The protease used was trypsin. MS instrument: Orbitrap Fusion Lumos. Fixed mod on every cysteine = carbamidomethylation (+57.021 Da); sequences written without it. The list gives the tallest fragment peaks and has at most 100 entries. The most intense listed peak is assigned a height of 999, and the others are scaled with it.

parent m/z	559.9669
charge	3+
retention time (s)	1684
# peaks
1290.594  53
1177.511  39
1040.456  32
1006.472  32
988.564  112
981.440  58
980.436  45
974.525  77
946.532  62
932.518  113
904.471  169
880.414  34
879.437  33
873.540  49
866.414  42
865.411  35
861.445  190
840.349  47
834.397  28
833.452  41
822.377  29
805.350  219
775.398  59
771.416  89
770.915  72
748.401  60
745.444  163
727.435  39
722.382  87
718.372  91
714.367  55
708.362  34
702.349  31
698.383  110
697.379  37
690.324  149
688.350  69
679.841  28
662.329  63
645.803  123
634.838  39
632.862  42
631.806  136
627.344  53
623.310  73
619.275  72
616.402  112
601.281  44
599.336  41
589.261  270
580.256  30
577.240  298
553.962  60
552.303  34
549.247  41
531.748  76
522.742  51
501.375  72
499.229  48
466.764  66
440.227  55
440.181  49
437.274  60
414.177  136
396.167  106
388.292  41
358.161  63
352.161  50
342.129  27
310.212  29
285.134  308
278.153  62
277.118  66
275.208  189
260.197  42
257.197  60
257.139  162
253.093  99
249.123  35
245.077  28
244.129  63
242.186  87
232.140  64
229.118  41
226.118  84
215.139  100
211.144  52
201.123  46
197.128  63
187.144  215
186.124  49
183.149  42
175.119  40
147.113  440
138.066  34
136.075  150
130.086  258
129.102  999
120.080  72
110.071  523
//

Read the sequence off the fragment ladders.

The neutral mass is 1676.879 Da for the 3+ precursor at m/z 559.9669.

The y series goes from the C-terminus, and its starting value is water plus a proton (19.018):
y1 147.113: +128.095 = K
y2 275.208: +128.095 = K
y3 388.292: +113.084 = L/I
y4 501.375: +113.083 = L/I
y5 616.402: +115.027 = D
y6 745.444: +129.042 = E
y7 873.540: +128.096 = K
y8 988.564: +115.024 = D
Last y ion to MH+: 689.32 = an unresolved gap

b ladder as read from the N-terminus, with a proton (1.007) as the base:
b2 285.134: +284.127 = maybe F + H; order not shown
b3 414.177: +129.043 = E
b4 577.240: +163.063 = Y
b5 690.324: +113.084 = L/I
b6 805.350: +115.026 = D
b? 1177.511: +372.161 = tentatively W + W
b? 1290.594: +113.083 = L/I
From the last b ion to the whole peptide (MH+ - H2O): 369.28 = an unresolved gap

These steps get as far as <284.127>EYLDKEDLLKK, leaving the gaps open. L stands for leucine or isoleucine, which have the same mass.

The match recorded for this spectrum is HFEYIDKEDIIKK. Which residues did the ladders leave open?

HF weighs 284.127, for the gap of 284.127.
Its calculated mass is 1676.877 Da, and the precursor gives 1676.879.

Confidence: almost certain
Interpreted peaks:
129.102  y1-H2O
110.071  immonium H
147.113  y1
285.134  b2
577.240  b4
589.261  b9 2+
130.086  y1-NH3
805.350  b6
275.208  y2
745.444  y6
257.139  a2
136.075  immonium Y
690.324  b5
414.177  b3
645.803  b10 2+
616.402  y5
988.564  y8
396.167  b3-H2O
771.416  y12 2+ 13C
242.186  int. IK
531.748  b8 2+
120.080  immonium F
770.915  y12 2+
501.375  y4
277.118  int. FE
358.161  int. EDI
662.329  a5
244.129  int. DK
257.197  y2-H2O
437.274  y7 2+
553.962  p-H2O 3+
1290.594  b10
522.742  b8-H2O 2+
440.181  int. FEY
873.540  y7
201.123  int. ID-CO
632.862  y10 2+
549.247  a4
229.118  int. ID
388.292  y3
1177.511  b9
727.435  y6-H2O
697.379  y11 2+
249.123  int. FE-CO
702.349  b11 2+
580.256  b9-H2O 2+
245.077  int. ED
Probable second peptide in the scan: HDVFPDEMK, 2+, precursor 559.25. Ions: b2 253.093, y2 278.153, b3 352.161, b4 499.229, y5 619.275, b7 840.349, y7 865.411, y8 980.436